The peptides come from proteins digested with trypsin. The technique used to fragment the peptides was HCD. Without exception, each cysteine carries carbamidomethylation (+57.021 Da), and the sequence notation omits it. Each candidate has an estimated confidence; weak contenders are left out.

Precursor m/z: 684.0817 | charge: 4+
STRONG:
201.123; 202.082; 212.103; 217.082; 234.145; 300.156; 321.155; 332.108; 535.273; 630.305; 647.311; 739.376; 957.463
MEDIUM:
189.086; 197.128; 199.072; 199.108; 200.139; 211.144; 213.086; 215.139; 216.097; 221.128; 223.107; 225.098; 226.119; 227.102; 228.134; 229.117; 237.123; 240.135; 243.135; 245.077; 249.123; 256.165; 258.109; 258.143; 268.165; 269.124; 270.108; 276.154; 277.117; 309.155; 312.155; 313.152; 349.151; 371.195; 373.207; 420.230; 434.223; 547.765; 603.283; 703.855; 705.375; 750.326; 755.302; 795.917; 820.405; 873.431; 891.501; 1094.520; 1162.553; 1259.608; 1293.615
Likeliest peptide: NSGPNTDSLADALAIAQHHDAVTGTEK [good]
Calculated mass: 2732.3002 Da
Error: -0.9 ppm
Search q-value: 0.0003
Neutral mass: 2732.298 Da
Stretches of unproven order: N1-S2, G3-A12, A16-Q17, A21-V22, G24-T25, E26-K27
Interpreted peaks: 202.082 b2+ | 256.165 int. ALA | 258.109 int. ADA | 258.143 y2-H2O+ | 269.124 int. GPN | 276.154 y2+ | 300.156 int. LAD | 313.152 int. PNT | 371.195 int. LADA | 434.223 y4+ | 535.273 y5+ | 547.765 y10++ | 603.283 y11-NH3++ | 647.311 y12++ | 703.855 y13++ | 705.375 y7+ | 739.376 y14++ | 755.302 b8-H2O+ | 795.917 y15++ | 820.405 y8+ | 957.463 y9+ | 1094.520 y10+ | 1293.615 y12+